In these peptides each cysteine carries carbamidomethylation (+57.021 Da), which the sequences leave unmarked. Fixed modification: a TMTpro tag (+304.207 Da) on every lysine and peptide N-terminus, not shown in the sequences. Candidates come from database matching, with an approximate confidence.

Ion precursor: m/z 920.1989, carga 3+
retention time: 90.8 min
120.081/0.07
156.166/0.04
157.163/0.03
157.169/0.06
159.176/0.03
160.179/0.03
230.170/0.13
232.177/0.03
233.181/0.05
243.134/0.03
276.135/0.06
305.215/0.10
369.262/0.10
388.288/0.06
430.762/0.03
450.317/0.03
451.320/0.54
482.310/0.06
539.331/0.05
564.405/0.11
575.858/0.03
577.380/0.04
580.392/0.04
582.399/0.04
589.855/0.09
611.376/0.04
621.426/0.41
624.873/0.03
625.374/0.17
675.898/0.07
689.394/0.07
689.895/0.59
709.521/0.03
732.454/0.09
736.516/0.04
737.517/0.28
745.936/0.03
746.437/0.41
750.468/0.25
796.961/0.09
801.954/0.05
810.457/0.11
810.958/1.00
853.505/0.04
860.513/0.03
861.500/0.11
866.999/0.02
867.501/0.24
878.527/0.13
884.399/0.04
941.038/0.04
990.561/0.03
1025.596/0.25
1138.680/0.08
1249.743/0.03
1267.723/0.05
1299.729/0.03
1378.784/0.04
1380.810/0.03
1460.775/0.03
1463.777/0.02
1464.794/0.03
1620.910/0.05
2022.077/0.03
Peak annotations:
120.081  imm. F
243.134  internal EL
276.135  internal FQ
305.215  tag ion
369.262  b1^2
430.762  y5-18^2
451.320  y1
482.310  b3^2
539.331  b4^2
564.405  y2
589.855  b5^2
621.426  y3
625.374  b6^2
689.895  b7^2
709.521  a1
732.454  y4-18
737.517  b1
746.437  b8^2
750.468  y4
801.954  b9-18^2
810.958  b9^2
860.513  y5-18
861.500  y5-17
867.501  b10^2
878.527  y5
941.038  b11^2
1025.596  y6
1138.680  y7
1249.743  b6
1267.723  y8
1378.784  b7
1380.810  y9
1620.910  b9
2022.077  y15
Possible sequences:
#1 KPENTAELEIFQEGIK, probability 99%
Modified residues: only the fixed ones
Precursor mass error: +0.5 ppm
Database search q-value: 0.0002
Source protein: HEAT repeat-containing protein 5A (HEATR5A, Q86XA9)
Protein positions: 1910-1925
Organism: Homo sapiens
Neutral mass: 2757.575 Da
Order not fixed by the main ion series: P2-E3

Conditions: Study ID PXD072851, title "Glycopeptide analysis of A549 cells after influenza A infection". Host proteins cross-linked to influenza A haemagglutinin were knocked down by siRNA in A549 cells, and the effect on the host proteome and on haemagglutinin glycosylation after infection was measured. Full proteome and glycopeptide-enriched samples were TMT-labelled, pooled and pre-fractionated before LC-MS/MS; these runs are full-proteome fractions of one TMT set. Conditions of this sample: organism: Homo sapiens; influenza A virus; strain: A549; material: cells; fraction: F13. The proteins had been digested by trypsin. The peptide ions were fragmented by HCD.